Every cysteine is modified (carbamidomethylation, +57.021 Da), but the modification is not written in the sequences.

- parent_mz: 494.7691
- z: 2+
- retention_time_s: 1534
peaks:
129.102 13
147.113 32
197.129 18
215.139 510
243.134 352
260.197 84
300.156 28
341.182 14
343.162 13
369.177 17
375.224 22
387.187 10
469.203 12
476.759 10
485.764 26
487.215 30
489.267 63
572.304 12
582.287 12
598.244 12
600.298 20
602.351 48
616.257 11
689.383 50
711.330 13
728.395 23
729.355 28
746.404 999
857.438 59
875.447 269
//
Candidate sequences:
1. LEGSINDIK [0.99]
Modified residues: none | Calculated monoisotopic mass: 987.5237 Da | Precursor error: -0.0 ppm | Backbone bonds with an ion: 8 of 8 | Observed mass: 987.524 Da
Peak identities: 129.102 = y1-H2O; 147.113 = y1; 215.139 = a2; 243.134 = b2; 260.197 = y2; 300.156 = b3; 343.162 = internal IND; 369.177 = b4-H2O; 375.224 = y3; 387.187 = b4; 485.764 = prec-H2O++; 489.267 = y4; 602.351 = y5; 689.383 = y6; 711.330 = b7-H2O; 728.395 = y7-H2O; 746.404 = y7; 857.438 = y8-H2O; 875.447 = y8

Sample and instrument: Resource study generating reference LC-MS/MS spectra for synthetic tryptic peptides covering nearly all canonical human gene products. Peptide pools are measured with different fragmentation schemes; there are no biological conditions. Experimental condition: run type: standard. Which fragmentation method? HCD. Material: synthetic peptides.